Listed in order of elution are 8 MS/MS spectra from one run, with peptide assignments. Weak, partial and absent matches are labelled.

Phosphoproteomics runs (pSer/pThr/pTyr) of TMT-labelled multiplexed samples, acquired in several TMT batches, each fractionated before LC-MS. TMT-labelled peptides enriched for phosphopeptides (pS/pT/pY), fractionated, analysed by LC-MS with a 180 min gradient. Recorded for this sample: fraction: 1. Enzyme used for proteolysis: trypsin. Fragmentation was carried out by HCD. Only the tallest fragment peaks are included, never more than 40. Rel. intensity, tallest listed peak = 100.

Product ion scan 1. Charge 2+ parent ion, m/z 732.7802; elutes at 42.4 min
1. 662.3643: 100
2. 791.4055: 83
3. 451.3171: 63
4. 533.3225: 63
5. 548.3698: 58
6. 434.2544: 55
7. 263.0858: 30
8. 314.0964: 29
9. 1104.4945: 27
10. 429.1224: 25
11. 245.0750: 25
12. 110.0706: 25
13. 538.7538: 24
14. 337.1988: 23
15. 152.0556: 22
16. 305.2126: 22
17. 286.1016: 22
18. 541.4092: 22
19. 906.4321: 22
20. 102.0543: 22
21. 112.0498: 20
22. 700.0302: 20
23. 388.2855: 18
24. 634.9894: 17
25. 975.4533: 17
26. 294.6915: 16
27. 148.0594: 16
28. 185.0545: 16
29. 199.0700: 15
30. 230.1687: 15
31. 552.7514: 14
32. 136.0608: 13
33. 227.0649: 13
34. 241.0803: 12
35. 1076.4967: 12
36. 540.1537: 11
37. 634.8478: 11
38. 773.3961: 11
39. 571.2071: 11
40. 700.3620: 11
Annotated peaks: [(148.0594, "y1"), (263.0858, "y2"), (434.2544, "b1"), (533.3225, "b2"), (662.3643, "b3"), (791.4055, "b4"), (906.4321, "b5"), (245.0750, "y2-H2O"), (773.3961, "b4-H2O"), (975.4533, "b6-H3PO4"), (1104.4945, "b7-H3PO4"), (102.0543, "imm. E"), (305.2126, "tag ion")]
Hits:
1. [+304.2071]-EVEEDS[+79.9663]EDE (0.99)
Residues the ladder does not order: S6-E7

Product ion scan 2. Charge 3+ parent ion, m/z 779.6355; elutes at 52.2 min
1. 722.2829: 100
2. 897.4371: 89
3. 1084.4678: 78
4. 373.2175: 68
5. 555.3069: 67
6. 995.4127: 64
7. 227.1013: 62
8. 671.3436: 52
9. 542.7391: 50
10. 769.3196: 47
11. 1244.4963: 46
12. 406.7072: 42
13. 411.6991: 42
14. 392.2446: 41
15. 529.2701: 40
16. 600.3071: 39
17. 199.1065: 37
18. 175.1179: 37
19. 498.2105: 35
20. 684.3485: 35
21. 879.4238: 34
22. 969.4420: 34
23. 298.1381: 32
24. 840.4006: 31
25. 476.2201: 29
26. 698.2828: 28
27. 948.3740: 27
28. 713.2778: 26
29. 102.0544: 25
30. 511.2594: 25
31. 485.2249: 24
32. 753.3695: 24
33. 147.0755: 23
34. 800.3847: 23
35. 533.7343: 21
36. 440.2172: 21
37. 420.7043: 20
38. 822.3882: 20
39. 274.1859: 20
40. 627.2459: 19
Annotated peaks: [(175.1179, "y1"), (373.2175, "y3"), (627.2459, "y5"), (698.2828, "y6"), (769.3196, "y7"), (995.4127, "y9"), (498.2105, "y9 2+"), (392.2446, "b1"), (555.3069, "b2"), (684.3485, "b3"), (529.2701, "y5-H3PO4"), (600.3071, "y6-H3PO4"), (671.3436, "y7-H3PO4"), (800.3847, "y8-H3PO4"), (897.4371, "y9-H3PO4"), (753.3695, "b4-H3PO4"), (840.4006, "b5-H3PO4"), (969.4420, "b6-H3PO4"), (1084.4678, "b7-H3PO4"), (1244.4963, "b8-H3PO4"), (199.1065, "internal PT"), (227.1013, "internal PE"), (298.1381, "internal PEA"), (102.0544, "imm. E")]
Hits:
1. [+304.2071]-SYES[+79.9663]SEDC[+57.0215]PEAASS[+79.9663]PTR (0.60)
2. [+304.2071]-SYESS[+79.9663]EDC[+57.0215]PEAASS[+79.9663]PTR (0.30)
These differ only in where the modification sits.

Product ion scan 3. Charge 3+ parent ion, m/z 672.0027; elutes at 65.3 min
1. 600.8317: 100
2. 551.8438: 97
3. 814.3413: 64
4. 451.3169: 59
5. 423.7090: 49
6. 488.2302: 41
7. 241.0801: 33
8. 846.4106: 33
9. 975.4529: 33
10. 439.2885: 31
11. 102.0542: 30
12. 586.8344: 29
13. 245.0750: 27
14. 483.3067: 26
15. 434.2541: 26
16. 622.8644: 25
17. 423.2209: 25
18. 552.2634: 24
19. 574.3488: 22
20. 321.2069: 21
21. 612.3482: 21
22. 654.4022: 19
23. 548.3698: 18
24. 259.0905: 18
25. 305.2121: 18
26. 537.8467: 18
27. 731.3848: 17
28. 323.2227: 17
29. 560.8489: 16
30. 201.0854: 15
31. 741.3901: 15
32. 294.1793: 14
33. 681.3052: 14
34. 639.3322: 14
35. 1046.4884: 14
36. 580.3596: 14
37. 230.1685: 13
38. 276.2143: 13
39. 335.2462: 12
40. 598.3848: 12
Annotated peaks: [(814.3413, "y7"), (600.8317, "b5 2+"), (245.0750, "y2-H2O"), (439.2885, "b3-H3PO4 2+"), (551.8438, "b5-H3PO4 2+"), (294.1793, "internal PPV"), (423.2209, "internal PPVE"), (552.2634, "internal PPVEE"), (681.3052, "internal PPVEEE"), (102.0542, "imm. E"), (305.2121, "tag ion")]
Hits:
1. [+304.2071]-AK[+304.2071]S[+79.9663]PQPPVEEED (0.50)

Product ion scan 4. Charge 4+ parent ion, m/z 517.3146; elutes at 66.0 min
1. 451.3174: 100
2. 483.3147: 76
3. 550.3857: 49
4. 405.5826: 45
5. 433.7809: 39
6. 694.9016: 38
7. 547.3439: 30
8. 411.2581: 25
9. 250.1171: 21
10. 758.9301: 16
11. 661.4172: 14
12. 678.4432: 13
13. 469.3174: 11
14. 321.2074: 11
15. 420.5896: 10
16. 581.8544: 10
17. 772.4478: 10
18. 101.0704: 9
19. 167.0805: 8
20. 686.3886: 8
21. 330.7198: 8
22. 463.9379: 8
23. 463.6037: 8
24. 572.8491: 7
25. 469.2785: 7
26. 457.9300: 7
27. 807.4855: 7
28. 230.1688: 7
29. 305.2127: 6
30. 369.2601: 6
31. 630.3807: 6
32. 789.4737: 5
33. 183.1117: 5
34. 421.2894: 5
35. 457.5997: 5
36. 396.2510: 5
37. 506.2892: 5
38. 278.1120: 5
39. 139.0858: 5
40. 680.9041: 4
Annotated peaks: [(451.3174, "y1"), (550.3857, "y2"), (678.4432, "y3"), (807.4855, "y4"), (369.2601, "b1 2+"), (433.7809, "b2 2+"), (483.3147, "b3 2+"), (547.3439, "b4 2+"), (581.8544, "b5 2+"), (630.3807, "b6 2+"), (694.9016, "b7 2+"), (758.9301, "b8 2+"), (661.4172, "y3-NH3"), (789.4737, "y4-H2O"), (572.8491, "b5-H2O 2+"), (686.3886, "b7-NH3 2+"), (139.0858, "internal S[-18.0106]P-CO"), (167.0805, "internal S[-18.0106]P"), (101.0704, "imm. Q"), (305.2127, "tag ion")]
Hits:
1. [+304.2071]-K[+304.2071]EVQS[-18.0106]PEQVK[+304.2071] (0.90)
Residues the ladder does not order: none

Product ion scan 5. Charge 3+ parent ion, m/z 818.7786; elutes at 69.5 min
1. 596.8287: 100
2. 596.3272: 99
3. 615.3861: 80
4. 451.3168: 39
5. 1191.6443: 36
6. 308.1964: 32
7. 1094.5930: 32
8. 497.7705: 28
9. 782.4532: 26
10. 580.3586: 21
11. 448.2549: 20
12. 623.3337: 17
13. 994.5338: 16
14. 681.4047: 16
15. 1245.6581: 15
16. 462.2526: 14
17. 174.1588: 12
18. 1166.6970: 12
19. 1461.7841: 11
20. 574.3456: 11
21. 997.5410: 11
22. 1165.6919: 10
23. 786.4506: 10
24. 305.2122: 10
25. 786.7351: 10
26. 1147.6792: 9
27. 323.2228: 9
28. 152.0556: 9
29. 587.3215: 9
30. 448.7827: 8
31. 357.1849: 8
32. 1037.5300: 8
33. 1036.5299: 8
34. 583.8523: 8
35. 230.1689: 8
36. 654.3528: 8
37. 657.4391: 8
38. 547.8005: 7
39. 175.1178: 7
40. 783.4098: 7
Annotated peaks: [(451.3168, "y1"), (580.3586, "y2"), (681.4047, "y3"), (782.4532, "y4"), (997.5410, "y6"), (1094.5930, "y7"), (547.8005, "y7 2+"), (1191.6443, "y8"), (596.3272, "y8 2+"), (357.1849, "b3 2+"), (462.2526, "b5 2+"), (994.5338, "b6"), (497.7705, "b6 2+"), (587.3215, "y8-H2O 2+"), (615.3861, "b3-H3PO4"), (308.1964, "b3-H3PO4 2+"), (448.7827, "b6-H3PO4 2+"), (1165.6919, "b9-H3PO4"), (1245.6581, "b9-H2O"), (623.3337, "b9-H2O 2+"), (305.2122, "tag ion"), (596.8287, "y8 2+ isotope"), (1166.6970, "b9-H3PO4 isotope")]
Hits:
1. [+304.2071]-RAT[+79.9663]PLAPATPPSQTTEK[+304.2071] (0.98)
Residues the ladder does not order: R1-T3, P4-L5, P7-T9, S12-Q13

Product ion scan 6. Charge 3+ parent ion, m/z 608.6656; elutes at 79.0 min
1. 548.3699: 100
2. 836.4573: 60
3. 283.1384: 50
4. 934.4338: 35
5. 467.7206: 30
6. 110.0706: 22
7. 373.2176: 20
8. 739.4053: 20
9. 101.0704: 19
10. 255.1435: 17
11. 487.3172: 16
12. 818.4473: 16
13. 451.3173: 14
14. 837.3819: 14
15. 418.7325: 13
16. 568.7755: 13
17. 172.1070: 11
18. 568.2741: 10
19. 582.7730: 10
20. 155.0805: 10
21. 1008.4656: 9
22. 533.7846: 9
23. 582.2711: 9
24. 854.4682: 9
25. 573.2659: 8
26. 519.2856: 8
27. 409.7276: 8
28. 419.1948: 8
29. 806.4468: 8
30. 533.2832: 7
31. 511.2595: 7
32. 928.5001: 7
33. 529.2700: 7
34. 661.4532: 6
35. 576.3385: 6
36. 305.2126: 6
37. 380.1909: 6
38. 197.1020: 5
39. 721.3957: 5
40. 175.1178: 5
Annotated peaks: [(451.3173, "y1"), (548.3699, "y2"), (661.4532, "y3"), (582.2711, "b7 2+"), (487.3172, "b2-H3PO4"), (928.5001, "b6-H3PO4"), (1008.4656, "b6-H2O"), (533.2832, "b7-H3PO4 2+"), (573.2659, "b7-H2O 2+"), (101.0704, "imm. Q"), (110.0706, "imm. H"), (305.2126, "tag ion"), (533.7846, "b7-H3PO4 2+ isotope"), (582.7730, "b7 2+ isotope")]
Hits:
1. [+304.2071]-LS[+79.9663]PEQSHIPK[+304.2071] (0.90)
Residues the ladder does not order: L1-H7

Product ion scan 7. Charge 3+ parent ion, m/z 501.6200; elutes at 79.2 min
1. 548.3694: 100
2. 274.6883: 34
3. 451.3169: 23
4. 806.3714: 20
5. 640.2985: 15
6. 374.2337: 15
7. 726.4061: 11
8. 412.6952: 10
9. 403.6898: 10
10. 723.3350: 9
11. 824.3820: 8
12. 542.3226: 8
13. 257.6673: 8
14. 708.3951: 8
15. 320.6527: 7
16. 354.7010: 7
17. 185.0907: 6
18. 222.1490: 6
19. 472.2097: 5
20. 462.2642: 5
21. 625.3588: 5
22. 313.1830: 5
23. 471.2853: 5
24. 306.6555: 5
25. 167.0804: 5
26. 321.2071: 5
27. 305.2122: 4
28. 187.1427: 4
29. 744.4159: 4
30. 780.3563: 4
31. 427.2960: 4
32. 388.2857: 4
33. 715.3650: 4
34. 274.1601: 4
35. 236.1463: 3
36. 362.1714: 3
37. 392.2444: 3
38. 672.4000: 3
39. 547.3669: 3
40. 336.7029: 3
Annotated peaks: [(451.3169, "y1"), (548.3694, "y2"), (274.6883, "y2 2+"), (472.2097, "b1"), (640.2985, "b3"), (471.2853, "b2-H3PO4"), (542.3226, "b3-H3PO4"), (723.3350, "b4-H2O"), (744.4159, "b5-H3PO4"), (824.3820, "b5-H2O"), (305.2122, "tag ion")]
Hits:
1. [+304.2071]-S[+79.9663]PATTLPK[+304.2071] (0.99)
Residues the ladder does not order: P2-A3, T4-L6

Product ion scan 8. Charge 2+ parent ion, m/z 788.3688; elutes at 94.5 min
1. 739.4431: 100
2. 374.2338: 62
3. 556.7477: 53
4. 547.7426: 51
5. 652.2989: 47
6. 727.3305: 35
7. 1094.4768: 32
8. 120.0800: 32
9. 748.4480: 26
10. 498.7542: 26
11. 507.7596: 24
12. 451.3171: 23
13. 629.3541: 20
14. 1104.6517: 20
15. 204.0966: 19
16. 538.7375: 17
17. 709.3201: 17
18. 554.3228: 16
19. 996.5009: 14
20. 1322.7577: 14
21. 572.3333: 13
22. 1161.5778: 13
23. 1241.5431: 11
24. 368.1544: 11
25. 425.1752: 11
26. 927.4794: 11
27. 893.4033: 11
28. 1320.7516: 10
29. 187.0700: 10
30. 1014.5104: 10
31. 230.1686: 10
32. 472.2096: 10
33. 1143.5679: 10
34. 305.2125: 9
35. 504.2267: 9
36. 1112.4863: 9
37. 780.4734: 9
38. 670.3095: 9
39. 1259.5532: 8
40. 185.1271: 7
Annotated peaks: [(204.0966, "y2"), (472.2096, "b1"), (670.3095, "b3"), (727.3305, "b4"), (1112.4863, "b8"), (1259.5532, "b9"), (187.0700, "y2-NH3"), (572.3333, "b3-H3PO4"), (652.2989, "b3-H2O"), (629.3541, "b4-H3PO4"), (709.3201, "b4-H2O"), (893.4033, "b6-H2O"), (927.4794, "b7-H3PO4"), (1014.5104, "b8-H3PO4"), (1094.4768, "b8-H2O"), (1161.5778, "b9-H3PO4"), (1241.5431, "b9-H2O"), (120.0800, "imm. F"), (305.2125, "tag ion")]
Hits:
1. [+304.2071]-S[+79.9663]PTGPSNSFLAN (0.99)
Residues the ladder does not order: P2-T3, P5-S8, A11-N12